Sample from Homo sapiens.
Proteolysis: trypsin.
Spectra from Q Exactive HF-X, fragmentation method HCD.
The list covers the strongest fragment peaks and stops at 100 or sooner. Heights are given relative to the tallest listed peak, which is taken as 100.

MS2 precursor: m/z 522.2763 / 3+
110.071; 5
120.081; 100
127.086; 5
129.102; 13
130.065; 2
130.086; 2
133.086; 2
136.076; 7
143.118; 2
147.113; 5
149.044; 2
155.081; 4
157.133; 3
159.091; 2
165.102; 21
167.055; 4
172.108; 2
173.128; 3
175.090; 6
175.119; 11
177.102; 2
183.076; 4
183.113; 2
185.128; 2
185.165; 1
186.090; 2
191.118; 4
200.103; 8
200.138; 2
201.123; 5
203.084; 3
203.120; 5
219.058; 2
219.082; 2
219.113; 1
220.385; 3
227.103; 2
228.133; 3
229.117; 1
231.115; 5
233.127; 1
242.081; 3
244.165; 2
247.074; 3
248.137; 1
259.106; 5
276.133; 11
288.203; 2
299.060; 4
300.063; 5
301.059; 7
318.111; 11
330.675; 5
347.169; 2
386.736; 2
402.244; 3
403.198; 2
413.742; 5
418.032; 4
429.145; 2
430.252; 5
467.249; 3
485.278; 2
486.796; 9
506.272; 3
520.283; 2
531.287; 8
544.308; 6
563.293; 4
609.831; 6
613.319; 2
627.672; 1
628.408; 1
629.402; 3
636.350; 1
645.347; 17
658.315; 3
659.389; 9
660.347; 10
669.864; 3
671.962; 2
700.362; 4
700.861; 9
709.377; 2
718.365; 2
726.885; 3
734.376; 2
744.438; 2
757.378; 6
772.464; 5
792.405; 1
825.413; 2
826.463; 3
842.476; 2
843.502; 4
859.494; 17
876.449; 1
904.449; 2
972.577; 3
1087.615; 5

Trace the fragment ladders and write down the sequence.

With m/z 522.2763 and charge 3+, the precursor has a neutral mass of 1563.807 Da.

Take water plus a proton (19.018) as the start and read the y series from the C-terminus:
y1 175.119: +156.101 = R
y2 288.203: +113.084 = L/I
y3 402.244: +114.041 = N
y4 531.287: +129.043 = E
y5 659.389: +128.102 = K
y6 772.464: +113.075 = L/I
y7 859.494: +87.030 = S
y8 972.577: +113.083 = L/I
y9 1087.615: +115.038 = D
Taking the last y ion from MH+ leaves 477.20 = an open gap

b series (read from the N-terminus; start 1.007, a proton):
b2 276.133: +275.126 = maybe F + Q, or K + M(+15.99); order not shown
b3 347.169: +71.036 = A

The complement of y 1087.615 lies 131.04 from b 347.169: M

Reading, N- to C-terminus: [gap 275.126]AMDLSLKENLR (unresolved stretches are given as masses). L stands for leucine or isoleucine, which have the same mass.

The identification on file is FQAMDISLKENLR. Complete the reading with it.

Gap 275.126 -> FQ (275.127)
Calculated mass 1563.808 Da; observed 1563.807 Da.

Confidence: 99%
Peak identities: 175.119 [y1]; 288.203 [y2]; 402.244 [y3]; 531.287 [y4]; 659.389 [y5]; 772.464 [y6]; 386.736 [y6++]; 859.494 [y7]; 430.252 [y7++]; 972.577 [y8]; 486.796 [y8++]; 1087.615 [y9]; 544.308 [y9++]; 609.831 [y10++]; 645.347 [y11++]; 709.377 [y12++]; 276.133 [b2]; 347.169 [b3]; 842.476 [y7-NH3]; 636.350 [y11-H2O++]; 700.362 [y12-H2O++]; 700.861 [y12-NH3++]; 259.106 [b2-NH3]; 248.137 [a2]; 172.108 [internal-QA-CO]; 173.128 [internal-IS-CO]; 175.090 [internal-AM-CO]; 183.113 [internal-IS-H2O]; 200.103 [internal-QA]; 200.138 [internal-NL-CO]; 201.123 [internal-IS]; 203.084 [internal-AM]; 228.133 [internal-NL]; 229.117 [internal-DI]; 247.074 [internal-MD]; 318.111 [internal-AMD]; 120.081 [imm F]